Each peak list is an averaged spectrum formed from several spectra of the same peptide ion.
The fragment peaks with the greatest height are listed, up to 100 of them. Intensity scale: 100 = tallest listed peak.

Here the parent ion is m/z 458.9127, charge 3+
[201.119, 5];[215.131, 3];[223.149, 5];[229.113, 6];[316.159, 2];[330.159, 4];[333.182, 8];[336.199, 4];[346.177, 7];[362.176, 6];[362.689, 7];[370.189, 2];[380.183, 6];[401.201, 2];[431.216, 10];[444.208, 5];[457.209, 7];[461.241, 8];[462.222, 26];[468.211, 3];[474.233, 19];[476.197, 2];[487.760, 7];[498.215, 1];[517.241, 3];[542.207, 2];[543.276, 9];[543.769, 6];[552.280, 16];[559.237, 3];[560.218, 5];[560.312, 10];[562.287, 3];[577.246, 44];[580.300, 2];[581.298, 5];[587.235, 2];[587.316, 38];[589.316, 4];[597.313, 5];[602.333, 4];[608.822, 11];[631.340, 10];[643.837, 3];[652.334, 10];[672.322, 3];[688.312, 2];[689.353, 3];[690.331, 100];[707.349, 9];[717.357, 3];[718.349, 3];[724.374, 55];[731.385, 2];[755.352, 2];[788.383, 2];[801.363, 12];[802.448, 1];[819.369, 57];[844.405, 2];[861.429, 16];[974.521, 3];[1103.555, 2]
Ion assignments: y(3) at 346.18, y(4) at 474.23, y(5) at 587.32, y(6) at 724.37, y(6)^2 at 362.69, y(7) at 861.43, y(7)^2 at 431.22, y(8) at 974.52, y(8)^2 at 487.76, y(9) at 1103.56, y(9)^2 at 552.28, y(10)^2 at 608.82, y(11)^2 at 652.33, b(4) at 401.20, b(7) at 788.38, y(4)-17 at 457.21, y(6)-17 at 707.35, y(7)-17 at 844.41, y(9)-18^2 at 543.28, int. SLE at 330.16, int. ELH-18 at 362.18, int. ELH at 380.18, int. ELHH at 517.24, y(9)-18^2 iso1 at 543.77
Rank 1: ASLELHHIQGNR
How sure: confident
Elemental formula: C58H95N21O18
Calculated mass: 1373.7164 Da
Order taken from the database: G10-R12

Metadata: Material from Zea mays was analysed. Fragmentation method: CID.